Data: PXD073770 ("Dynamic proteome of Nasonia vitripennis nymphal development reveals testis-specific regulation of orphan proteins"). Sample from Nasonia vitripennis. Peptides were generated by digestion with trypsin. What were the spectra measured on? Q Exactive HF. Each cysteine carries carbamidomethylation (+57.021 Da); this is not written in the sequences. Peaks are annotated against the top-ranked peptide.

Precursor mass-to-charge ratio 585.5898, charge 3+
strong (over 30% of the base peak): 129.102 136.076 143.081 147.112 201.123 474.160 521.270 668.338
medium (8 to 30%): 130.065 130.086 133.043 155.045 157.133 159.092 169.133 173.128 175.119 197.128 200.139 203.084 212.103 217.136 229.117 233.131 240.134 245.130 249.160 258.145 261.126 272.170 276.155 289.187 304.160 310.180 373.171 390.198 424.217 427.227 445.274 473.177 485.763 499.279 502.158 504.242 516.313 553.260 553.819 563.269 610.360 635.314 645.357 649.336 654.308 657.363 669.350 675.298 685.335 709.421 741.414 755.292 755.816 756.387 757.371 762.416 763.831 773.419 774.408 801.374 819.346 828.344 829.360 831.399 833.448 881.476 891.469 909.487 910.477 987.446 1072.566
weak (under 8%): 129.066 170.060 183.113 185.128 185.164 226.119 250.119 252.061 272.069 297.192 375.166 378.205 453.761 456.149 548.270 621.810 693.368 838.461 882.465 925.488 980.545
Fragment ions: 147.112 is y1 +K, 276.155 is y2 +E, 390.198 is y3 +N, 553.260 is y4 +Y, 654.308 is y5 +T, 801.374 is y6 +F, 987.446 is y7 +W, 763.831 is y11^2, 828.344 is y12^2 +E, 229.117 is b2 +VE, 129.102 is y1-H2O, 130.086 is y1-NH3, 258.145 is y2-H2O, 373.171 is y3-NH3, 675.298 is y10-NH3^2, 819.346 is y12-H2O^2, 201.123 is a2, 133.043 is immonium C(cam), 136.076 is immonium Y, 159.092 is immonium W
Candidates, best first: {"VECQNHWFTYNEK": 0.99}
PTMs: only the fixed ones
Elemental formula: C78H107N21O24S
Calculated monoisotopic mass: 1753.7519 Da
Mass error: -2.4 ppm
Share of listed intensity explained: 35%
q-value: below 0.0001
From protein: Proteasome subunit alpha type (100114609, A0A7M7QGY6)
Observed mass: 1753.748 Da